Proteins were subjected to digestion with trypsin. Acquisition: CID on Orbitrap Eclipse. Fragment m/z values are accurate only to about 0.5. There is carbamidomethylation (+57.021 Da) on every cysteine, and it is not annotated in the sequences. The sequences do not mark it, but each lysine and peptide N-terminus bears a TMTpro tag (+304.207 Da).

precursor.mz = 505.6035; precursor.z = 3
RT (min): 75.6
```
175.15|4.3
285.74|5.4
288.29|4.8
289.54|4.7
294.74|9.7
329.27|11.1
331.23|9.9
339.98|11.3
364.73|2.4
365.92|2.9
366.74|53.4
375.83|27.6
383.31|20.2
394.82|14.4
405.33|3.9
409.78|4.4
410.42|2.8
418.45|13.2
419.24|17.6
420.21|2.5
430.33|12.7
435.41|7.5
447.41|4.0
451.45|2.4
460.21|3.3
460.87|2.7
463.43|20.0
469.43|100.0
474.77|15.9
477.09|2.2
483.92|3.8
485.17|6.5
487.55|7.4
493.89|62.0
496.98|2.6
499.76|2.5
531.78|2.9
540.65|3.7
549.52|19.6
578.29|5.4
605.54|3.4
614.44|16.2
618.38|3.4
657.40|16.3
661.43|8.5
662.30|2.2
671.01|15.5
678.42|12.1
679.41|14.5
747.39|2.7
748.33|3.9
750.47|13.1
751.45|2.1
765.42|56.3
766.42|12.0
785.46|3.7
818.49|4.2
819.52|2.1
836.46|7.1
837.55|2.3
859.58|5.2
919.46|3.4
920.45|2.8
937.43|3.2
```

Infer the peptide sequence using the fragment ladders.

In neutral form, the 3+ precursor at m/z 505.6035 has a mass of 1513.789 Da.

y ions read from the C-terminal end; the starting point is water plus a proton (19.018):
y1 175.15: +156.13 = R
y2 288.29: +113.14 = L/I
y3 435.41: +147.12 = F
y5 678.42: +243.01 = a gap consistent with D + Q, or E + N, or G + W, or R + S
y6 765.42: +87.00 = S
y7 836.46: +71.04 = A
y8 937.43: +100.97 = T
Step from the last y ion to MH+: 577.37 = a gap consistent with C(+57.02) + L/I, or S + W, after taking off the terminal +304.21

Reading the b ions from the N-terminus, with a proton (1.007) as the start:
b1 418.45: +417.44 = L/I with the terminal +304.21
b2 578.29: +159.84 = C(+57.02)
b3 679.41: +101.12 = T
b4 750.47: +71.06 = A

These singly charged ions give only part of the sequence: LCTAS{243.01}FLR. L is written for L/I.

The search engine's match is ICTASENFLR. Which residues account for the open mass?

EN weighs 243.086, for the gap of 243.01.
Calculated mass 1513.788 Da; observed 1513.789 Da.

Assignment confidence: confident, 99%
Peak assignments: y1 (175.15), y2 (288.29), y3 (435.41), y5 (678.42), y5^2 (339.98), y6 (765.42), y6^2 (383.31), y7 (836.46), y8 (937.43), y8^2 (469.43), y9^2 (549.52), b1 (418.45), b2 (578.29), b3 (679.41), b4 (750.47), b4^2 (375.83), b6^2 (483.92), b8^2 (614.44), b9^2 (671.01), y6-18 (747.39), y7-18 (818.49), b6-18^2 (474.77), b3-18 or y5-17 (661.43), b4 M+1 (751.45), y6 M+1 (766.42)